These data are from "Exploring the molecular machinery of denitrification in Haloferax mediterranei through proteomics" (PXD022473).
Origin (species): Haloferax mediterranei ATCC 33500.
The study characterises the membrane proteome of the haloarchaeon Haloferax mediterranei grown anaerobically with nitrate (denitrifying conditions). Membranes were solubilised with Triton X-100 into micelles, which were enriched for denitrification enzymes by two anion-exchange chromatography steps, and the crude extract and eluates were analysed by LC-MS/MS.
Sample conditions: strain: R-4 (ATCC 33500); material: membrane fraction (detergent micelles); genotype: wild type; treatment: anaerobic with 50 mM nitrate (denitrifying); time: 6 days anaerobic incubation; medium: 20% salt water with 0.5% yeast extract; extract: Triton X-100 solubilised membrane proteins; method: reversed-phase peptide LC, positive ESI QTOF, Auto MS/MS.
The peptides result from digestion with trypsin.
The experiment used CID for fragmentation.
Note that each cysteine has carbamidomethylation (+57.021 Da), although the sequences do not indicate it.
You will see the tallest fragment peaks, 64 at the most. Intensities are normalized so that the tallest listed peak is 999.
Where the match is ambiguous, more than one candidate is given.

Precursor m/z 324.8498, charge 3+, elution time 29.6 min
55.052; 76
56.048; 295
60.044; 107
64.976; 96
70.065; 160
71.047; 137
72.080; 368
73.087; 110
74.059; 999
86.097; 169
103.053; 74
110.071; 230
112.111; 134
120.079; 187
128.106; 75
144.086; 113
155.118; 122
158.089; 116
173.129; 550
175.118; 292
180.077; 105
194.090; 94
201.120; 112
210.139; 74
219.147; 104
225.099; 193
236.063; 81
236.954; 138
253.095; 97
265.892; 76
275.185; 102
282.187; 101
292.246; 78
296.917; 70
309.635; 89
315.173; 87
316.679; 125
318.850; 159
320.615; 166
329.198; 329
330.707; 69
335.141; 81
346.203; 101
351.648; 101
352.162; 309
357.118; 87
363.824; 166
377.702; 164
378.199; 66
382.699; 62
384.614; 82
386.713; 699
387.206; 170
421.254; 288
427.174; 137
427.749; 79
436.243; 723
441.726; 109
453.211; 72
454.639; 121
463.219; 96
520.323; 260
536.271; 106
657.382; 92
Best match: TVDHVFVR
Certainty: confident
Molecular formula: C44H69N13O12
Calculated mass: 971.5189 Da
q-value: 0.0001
Measured neutral mass: 971.528 Da
Stretches of unproven order: F6-V7
Explained peaks: 72.080 = imm. V | 74.059 = a1 | 110.071 = imm. H | 120.079 = imm. F | 173.129 = a2 | 175.118 = y1 | 201.120 = b2 | 225.099 = internal DH-CO | 253.095 = internal DH | 329.198 = y5^2 | 352.162 = internal VDH | 377.702 = y6-H2O^2 | 378.199 = y6-NH3^2 | 386.713 = y6^2 | 421.254 = y3 | 436.243 = y7^2 | 453.211 = b4 | 520.323 = y4 | 657.382 = y5